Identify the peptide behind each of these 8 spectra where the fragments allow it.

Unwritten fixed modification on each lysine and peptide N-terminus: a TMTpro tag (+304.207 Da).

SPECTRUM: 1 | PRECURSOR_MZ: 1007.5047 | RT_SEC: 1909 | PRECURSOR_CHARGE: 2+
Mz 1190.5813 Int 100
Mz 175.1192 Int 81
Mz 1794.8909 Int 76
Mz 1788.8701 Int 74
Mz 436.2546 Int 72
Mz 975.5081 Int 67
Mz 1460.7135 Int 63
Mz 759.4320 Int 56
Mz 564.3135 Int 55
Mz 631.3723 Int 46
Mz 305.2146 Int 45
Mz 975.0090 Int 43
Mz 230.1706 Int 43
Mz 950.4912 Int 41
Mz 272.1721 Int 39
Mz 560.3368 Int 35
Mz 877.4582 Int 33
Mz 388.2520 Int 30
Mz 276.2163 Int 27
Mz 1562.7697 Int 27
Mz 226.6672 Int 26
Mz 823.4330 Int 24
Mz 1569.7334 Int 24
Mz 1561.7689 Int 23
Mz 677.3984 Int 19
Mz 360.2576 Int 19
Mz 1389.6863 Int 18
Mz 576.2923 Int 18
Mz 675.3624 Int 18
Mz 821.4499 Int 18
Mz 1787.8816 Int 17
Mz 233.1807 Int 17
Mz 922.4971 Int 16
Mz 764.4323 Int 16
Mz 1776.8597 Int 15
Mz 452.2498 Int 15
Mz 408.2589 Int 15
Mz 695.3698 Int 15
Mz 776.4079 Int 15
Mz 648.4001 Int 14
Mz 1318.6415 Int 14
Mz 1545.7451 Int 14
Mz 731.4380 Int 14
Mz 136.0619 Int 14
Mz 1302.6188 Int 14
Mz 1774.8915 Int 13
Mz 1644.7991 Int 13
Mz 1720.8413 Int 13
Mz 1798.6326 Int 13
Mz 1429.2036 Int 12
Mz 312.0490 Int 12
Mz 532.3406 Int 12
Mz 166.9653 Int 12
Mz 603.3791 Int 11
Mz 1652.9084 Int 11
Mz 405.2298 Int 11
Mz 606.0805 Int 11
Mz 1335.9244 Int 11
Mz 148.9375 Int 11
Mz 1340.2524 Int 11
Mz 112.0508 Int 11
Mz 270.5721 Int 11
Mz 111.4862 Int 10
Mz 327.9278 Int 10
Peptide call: M[+15.9949]TAAQPSETTVGNMVR at M+1 99%
Monoisotopic mass: 2011.9992 Da
Protein match: Translation initiation factor eIF2B subunit beta (EIF2B2, P49770)
Assignments: 175.1192: y1 | 305.2146: cleaved tag | 405.2298: y3 | 452.2498: b1 | 560.3368: b3-CH4SO | 576.2923: y5 | 631.3723: b4-CH4SO | 675.3624: y6 | 695.3698: b4 | 759.4320: b5-CH4SO | 776.4079: y7 | 823.4330: b5 | 877.4582: y8 | 975.0090: precursor-CH4SO++ | 975.5081: precursor-CH4SO++ isotope | 1190.5813: y11 | 1318.6415: y12 | 1389.6863: y13 | 1460.7135: y14 | 1561.7689: y15 | 1562.7697: y15 isotope | 1774.8915: b15-CH4SO

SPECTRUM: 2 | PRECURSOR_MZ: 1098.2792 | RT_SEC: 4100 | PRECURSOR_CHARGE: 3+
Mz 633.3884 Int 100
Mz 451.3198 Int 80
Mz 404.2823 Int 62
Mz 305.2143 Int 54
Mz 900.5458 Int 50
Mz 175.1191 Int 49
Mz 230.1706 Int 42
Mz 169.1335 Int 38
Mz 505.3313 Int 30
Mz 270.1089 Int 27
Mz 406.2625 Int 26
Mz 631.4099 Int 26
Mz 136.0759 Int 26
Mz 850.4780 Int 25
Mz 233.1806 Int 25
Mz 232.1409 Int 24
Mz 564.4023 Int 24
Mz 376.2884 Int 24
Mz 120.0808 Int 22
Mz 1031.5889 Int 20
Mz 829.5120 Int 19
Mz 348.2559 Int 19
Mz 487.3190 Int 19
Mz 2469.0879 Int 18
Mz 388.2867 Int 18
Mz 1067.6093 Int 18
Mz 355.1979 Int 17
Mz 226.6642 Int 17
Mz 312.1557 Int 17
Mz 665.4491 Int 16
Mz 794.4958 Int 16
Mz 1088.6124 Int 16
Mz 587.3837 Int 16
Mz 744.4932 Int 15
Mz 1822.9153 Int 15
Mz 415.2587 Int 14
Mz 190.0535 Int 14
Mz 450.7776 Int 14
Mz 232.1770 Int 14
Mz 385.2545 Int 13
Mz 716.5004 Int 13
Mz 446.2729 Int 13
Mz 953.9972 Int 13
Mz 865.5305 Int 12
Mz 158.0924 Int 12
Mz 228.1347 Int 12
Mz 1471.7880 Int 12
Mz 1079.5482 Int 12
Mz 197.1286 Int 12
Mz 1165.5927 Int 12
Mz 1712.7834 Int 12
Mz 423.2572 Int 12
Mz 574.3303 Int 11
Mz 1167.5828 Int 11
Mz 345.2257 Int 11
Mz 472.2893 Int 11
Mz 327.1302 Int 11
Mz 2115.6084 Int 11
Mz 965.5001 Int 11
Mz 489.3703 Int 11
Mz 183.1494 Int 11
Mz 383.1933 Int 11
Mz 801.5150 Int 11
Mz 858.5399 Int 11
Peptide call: VINLNDN[+0.9840]TFTEKGAVAMAETLK 50%; or VINLNDNTFTEKGAVAMAETLK at M+1 35%
Protein match: Ran GTPase-activating protein 1 (RANGAP1, P46060)
Assignments for the first candidate: 120.0808: F immonium | 228.1347: int GAV | 305.2143: cleaved tag | 376.2884: a1 | 404.2823: b1 | 451.3198: y1 | 489.3703: a2 | 564.4023: y2 | 631.4099: b3 | 665.4491: y3 | 716.5004: a4 | 744.4932: b4 | 794.4958: y4 | 858.5399: b5 | 865.5305: y5 | 1067.6093: y7

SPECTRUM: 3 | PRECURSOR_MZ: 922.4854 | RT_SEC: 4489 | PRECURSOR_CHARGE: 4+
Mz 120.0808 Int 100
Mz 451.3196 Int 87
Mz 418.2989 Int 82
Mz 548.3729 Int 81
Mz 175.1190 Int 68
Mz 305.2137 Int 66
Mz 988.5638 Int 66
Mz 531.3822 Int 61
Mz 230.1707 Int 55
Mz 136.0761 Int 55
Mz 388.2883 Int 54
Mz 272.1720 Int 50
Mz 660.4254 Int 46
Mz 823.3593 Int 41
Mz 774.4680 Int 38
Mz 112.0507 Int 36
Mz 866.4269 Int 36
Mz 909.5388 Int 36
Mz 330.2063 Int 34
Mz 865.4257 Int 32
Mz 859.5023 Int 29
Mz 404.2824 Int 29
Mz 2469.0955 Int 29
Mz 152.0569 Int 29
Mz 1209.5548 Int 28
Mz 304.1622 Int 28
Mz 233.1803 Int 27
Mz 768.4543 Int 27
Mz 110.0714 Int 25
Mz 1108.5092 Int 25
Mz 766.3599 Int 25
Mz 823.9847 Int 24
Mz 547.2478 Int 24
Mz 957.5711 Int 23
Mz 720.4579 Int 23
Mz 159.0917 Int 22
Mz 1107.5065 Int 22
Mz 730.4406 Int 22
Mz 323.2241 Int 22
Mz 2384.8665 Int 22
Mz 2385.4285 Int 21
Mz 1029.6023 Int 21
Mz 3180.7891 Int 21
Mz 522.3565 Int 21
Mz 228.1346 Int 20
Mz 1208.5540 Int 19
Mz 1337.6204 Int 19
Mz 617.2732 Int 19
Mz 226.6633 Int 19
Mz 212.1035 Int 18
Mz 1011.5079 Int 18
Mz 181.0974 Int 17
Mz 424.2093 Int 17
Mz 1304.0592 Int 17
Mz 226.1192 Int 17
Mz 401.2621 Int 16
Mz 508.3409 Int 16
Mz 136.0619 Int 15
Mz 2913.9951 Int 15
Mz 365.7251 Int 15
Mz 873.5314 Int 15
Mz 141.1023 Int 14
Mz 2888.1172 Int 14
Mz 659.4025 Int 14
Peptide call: LIENVDPEKAVQLYQQTANVFENEER at M+2 65%; or LIENVDPEKAVQLYQQ[+0.9840]TANVFENEER at M+1 15%; or LIENVDPEKAVQLYQ[+0.9840]QTANVFENEER at M+1 15%
Protein match: Gamma-soluble NSF attachment protein (NAPG, Q99747)
Assignments for the first candidate: 120.0808: F immonium | 136.0761: Y immonium | 175.1190: y1 | 304.1622: y2 | 305.2137: cleaved tag | 418.2989: b1 | 531.3822: b2 | 547.2478: y4 | 659.4025: int PEK | 660.4254: b3 | 730.4406: int PEKA | 774.4680: b4 | 823.3593: y6 | 823.9847: b9++ | 859.5023: b10++ | 873.5314: b5 | 957.5711: int PEKAVQ | 988.5638: b6 | 1029.6023: b13++ | 1107.5065: y9 | 1108.5092: y9 isotope | 1208.5540: y10 | 1209.5548: y10 isotope

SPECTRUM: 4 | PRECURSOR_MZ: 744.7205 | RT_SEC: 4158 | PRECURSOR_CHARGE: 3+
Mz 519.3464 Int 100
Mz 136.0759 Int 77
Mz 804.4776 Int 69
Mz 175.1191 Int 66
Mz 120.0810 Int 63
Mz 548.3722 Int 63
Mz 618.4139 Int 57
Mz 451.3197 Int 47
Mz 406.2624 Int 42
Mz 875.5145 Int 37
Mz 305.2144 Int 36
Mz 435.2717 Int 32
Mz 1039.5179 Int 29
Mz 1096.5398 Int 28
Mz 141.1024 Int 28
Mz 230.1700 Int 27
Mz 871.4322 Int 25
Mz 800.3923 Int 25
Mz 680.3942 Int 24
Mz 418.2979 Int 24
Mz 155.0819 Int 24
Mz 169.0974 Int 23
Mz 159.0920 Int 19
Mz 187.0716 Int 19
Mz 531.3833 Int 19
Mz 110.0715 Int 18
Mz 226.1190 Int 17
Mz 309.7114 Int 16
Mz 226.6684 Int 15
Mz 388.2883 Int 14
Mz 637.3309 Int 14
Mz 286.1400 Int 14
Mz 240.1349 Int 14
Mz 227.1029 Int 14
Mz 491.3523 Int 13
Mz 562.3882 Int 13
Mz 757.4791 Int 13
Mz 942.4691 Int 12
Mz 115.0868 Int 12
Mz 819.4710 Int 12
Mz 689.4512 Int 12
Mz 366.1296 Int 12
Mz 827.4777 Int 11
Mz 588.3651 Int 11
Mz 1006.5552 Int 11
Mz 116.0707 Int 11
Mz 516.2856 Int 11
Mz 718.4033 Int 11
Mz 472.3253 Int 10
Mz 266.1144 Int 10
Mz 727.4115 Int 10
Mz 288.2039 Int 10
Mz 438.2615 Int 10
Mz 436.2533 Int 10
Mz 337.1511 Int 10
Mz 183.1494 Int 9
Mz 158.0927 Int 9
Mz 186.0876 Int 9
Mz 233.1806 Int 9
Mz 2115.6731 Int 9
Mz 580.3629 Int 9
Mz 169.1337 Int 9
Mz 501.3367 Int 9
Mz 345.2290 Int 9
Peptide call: TIVADAMQGPAAYSDLFR at M+2 95%
Monoisotopic mass: 2229.1424 Da
Protein match: E3 ubiquitin-protein ligase RNF213 (RNF213, Q63HN8)
Assignments: 120.0810: F immonium | 136.0759: Y immonium | 141.1024: int PA-CO | 155.0819: int GP | 158.0927: y1-NH3 | 169.0974: int PA | 175.1191: y1 | 186.0876: int QG | 187.0716: int AD | 226.1190: int GPA | 240.1349: int PAA | 286.1400: int VAD | 305.2144: cleaved tag | 366.1296: int YSD | 406.2624: b1 | 435.2717: y3 | 491.3523: a2 | 501.3367: b2-H2O | 519.3464: b2 | 618.4139: b3 | 637.3309: y5 | 689.4512: b4 | 800.3923: y6 | 804.4776: b5 | 871.4322: y7 | 875.5145: b6 | 942.4691: y8 | 1006.5552: b7 | 1039.5179: y9 | 1096.5398: y10

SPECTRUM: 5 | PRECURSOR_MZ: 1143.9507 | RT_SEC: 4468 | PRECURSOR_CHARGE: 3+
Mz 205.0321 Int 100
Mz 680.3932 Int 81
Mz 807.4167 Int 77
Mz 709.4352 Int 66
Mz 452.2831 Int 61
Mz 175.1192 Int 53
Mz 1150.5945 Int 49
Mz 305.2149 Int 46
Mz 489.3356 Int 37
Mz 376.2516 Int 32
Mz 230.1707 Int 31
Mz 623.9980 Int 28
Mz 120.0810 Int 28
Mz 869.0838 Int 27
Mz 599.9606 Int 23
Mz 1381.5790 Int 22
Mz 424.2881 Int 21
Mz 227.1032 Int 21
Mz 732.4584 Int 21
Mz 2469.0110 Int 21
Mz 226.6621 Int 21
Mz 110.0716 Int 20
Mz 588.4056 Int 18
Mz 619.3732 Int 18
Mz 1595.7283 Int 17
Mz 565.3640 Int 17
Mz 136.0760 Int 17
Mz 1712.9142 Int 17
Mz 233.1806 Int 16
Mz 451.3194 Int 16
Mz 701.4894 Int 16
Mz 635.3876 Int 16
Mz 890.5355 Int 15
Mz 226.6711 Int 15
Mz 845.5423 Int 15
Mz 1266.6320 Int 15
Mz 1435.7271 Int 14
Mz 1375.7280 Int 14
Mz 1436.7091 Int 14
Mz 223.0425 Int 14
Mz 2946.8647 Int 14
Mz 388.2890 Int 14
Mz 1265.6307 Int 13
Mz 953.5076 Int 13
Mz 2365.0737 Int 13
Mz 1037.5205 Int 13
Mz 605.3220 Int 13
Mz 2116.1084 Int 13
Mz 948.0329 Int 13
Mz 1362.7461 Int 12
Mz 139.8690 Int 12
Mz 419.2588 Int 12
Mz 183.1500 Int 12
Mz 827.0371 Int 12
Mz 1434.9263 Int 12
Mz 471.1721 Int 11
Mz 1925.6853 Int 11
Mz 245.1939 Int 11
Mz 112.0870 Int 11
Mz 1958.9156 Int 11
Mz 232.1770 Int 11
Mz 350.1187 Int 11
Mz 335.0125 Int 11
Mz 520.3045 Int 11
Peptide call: FIDPLAKEEENVGIDITEPLYMQR at M+1 90%
Monoisotopic mass: 3427.8194 Da
Protein match: DNA replication licensing factor MCM4 (MCM4, P33991)
Assignments: 112.0870: R-NH3 immonium | 120.0810: F immonium | 136.0760: Y immonium | 175.1192: y1 | 305.2149: cleaved tag | 424.2881: a1 | 452.2831: b1 | 565.3640: b2 | 680.3932: b3 | 807.4167: y6 | 890.5355: b5 | 948.0329: b11++ | 1037.5205: y8 | 1150.5945: y9 | 1265.6307: y10 | 1266.6320: y10 isotope | 1435.7271: y12

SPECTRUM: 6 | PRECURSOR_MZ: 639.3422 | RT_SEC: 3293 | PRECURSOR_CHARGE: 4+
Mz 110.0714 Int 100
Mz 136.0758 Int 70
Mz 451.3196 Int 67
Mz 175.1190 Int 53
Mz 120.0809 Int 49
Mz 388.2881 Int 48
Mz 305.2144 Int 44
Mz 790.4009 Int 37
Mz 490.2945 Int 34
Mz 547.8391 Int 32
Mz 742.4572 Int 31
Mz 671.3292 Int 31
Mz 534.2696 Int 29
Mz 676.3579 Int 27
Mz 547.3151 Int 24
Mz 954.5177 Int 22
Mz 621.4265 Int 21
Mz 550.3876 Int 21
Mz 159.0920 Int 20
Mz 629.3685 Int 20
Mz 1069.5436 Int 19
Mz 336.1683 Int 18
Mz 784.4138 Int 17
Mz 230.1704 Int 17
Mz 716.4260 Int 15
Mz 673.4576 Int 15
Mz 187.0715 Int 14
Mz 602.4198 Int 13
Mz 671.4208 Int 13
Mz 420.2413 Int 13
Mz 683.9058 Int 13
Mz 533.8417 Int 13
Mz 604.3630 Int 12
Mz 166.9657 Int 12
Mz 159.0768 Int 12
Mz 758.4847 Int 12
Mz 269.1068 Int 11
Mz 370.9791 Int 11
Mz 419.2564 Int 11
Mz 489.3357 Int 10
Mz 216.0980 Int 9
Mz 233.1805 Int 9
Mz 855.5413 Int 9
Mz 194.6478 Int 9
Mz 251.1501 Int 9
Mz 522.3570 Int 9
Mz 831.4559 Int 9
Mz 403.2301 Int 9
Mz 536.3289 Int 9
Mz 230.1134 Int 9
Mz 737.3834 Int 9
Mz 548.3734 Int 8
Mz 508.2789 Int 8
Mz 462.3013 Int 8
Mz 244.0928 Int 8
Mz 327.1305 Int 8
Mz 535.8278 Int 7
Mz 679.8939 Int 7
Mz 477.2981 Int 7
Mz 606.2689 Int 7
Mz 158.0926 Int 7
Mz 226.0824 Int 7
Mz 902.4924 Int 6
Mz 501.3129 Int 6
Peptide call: GGAGENLENTMAAFQHAVK at M+1 95%
Monoisotopic mass: 2552.3303 Da
Protein match: Lysophospholipase D GDPD1 (GDPD1, Q8N9F7)
Assignments: 110.0714: H immonium | 120.0809: F immonium | 305.2144: cleaved tag | 419.2564: b2 | 451.3196: y1 | 462.3013: a3 | 490.2945: b3 | 547.3151: b4 | 550.3876: y2 | 621.4265: y3 | 676.3579: b5 | 758.4847: y4 | 790.4009: b6

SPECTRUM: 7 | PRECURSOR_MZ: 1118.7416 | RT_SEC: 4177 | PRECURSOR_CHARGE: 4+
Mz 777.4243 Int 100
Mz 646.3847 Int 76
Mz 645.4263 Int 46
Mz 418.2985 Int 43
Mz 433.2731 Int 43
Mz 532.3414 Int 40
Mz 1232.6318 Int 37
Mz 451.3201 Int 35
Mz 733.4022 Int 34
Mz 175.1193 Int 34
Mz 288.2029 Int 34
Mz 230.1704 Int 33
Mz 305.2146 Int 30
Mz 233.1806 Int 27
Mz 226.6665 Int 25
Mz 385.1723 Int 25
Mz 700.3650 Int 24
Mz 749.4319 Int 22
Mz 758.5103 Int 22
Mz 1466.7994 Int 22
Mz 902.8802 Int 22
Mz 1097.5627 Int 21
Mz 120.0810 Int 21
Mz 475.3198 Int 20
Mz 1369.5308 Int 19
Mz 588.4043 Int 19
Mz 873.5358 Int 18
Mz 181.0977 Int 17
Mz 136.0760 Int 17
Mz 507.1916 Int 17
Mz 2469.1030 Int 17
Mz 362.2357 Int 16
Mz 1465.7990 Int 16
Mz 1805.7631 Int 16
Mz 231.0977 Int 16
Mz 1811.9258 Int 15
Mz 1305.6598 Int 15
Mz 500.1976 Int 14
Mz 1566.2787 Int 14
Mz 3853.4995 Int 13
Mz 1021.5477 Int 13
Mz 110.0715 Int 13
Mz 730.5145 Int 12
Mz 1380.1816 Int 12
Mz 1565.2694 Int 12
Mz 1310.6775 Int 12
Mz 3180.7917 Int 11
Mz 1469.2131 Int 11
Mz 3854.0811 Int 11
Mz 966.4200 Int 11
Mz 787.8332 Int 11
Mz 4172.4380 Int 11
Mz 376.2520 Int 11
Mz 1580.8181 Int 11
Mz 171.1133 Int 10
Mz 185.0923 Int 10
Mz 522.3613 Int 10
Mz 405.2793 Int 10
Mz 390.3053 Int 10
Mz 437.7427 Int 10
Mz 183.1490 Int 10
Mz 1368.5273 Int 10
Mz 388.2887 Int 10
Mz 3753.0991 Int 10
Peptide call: LGLGIDEDDPTADDTSAAVTEEM[+15.9949]PPLEGDDDTSRMEEVD at M+1 90%
Monoisotopic mass: 4469.9546 Da
Protein match: Heat shock protein HSP 90-alpha (HSP90AA1, P07900)
Assignments: 305.2146: cleaved tag | 390.3053: a1 | 418.2985: b1 | 475.3198: b2 | 588.4043: b3 | 645.4263: b4 | 730.5145: a5 | 758.5103: b5 | 873.5358: b6 | 902.8802: y16++ | 966.4200: y8 | 1232.6318: b9 | 1368.5273: y12 | 1369.5308: y12 isotope

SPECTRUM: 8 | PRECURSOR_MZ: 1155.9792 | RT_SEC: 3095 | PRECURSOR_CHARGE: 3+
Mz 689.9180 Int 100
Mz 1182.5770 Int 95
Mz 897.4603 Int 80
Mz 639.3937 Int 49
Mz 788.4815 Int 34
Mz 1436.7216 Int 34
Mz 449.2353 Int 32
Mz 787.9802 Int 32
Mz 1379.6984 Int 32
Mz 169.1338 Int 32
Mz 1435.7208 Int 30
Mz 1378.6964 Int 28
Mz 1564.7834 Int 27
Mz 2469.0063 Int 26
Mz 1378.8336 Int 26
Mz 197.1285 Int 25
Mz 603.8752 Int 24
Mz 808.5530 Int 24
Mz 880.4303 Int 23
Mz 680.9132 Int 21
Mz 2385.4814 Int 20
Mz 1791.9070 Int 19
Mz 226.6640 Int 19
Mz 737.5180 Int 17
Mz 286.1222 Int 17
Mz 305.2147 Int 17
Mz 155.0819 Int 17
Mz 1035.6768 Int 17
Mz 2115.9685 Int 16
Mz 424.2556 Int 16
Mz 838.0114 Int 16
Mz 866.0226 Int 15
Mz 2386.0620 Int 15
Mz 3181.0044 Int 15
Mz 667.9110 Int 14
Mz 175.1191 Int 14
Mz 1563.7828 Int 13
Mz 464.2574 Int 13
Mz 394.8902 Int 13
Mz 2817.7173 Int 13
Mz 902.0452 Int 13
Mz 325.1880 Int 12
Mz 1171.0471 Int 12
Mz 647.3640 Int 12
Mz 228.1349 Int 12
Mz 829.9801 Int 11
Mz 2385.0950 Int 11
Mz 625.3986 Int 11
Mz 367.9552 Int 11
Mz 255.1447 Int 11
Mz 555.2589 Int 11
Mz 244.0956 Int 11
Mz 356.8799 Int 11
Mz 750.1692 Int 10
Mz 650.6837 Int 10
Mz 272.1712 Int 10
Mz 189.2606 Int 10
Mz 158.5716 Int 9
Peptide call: KAVQGGGATPVVGAVQGPVPGMPPMTQAPR at M+2 95%
Monoisotopic mass: 3462.9089 Da
Protein match: U1 small nuclear ribonucleoprotein A (SNRPA, P09012)
Assignments: 155.0819: int GP | 169.1338: int PV-CO | 175.1191: y1 | 197.1285: int PV | 228.1349: int VQ | 255.1447: y2-NH3 | 272.1712: y2 | 286.1222: int PGM | 305.2147: cleaved tag | 424.2556: int PVVGA | 449.2353: y8++ | 555.2589: int PPMTQ | 603.8752: b7++ | 639.3937: b8++ | 680.9132: b9-H2O++ | 689.9180: b9++ | 737.5180: b1 | 787.9802: b11++ | 788.4815: b11++ isotope | 808.5530: b2 | 866.0226: b13++ | 880.4303: y8-NH3 | 897.4603: y8 | 1035.6768: b4 | 1182.5770: y11 | 1378.6964: y13 | 1378.8336: b9 | 1379.6984: y13 isotope | 1435.7208: y14 | 1436.7216: y14 isotope | 1563.7828: y15 | 1564.7834: y15 isotope

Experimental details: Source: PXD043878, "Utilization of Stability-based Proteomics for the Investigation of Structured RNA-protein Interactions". Species of origin: Homo sapiens. Sample details: strain: LNCaP; material: nuclear lysate. The protein sample was treated with trypsin for digestion. Recorded with HCD fragmentation (instrument: Orbitrap Exploris 480).